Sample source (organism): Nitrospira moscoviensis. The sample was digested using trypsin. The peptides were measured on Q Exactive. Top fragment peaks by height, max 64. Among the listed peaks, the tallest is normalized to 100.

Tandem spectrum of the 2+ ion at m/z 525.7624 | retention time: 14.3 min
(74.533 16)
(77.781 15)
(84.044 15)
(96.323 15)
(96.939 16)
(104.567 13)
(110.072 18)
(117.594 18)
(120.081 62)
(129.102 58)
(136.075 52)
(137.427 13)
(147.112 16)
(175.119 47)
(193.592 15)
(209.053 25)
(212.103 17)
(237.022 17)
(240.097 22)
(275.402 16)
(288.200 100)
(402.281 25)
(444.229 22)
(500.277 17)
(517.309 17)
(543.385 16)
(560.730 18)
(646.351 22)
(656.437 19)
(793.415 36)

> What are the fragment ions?
175.119 y1, 402.281 y3, 517.309 y4, 646.351 y5, 793.415 y6, 500.277 y4-NH3, 240.097 b2-H2O, 84.044 E-H2O immonium, 120.081 F immonium

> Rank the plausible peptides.
QEFEDVKR (99%)

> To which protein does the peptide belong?
Uncharacterized protein (NITMOv2_0954, A0A0K2G8V4), residues 111 to 118.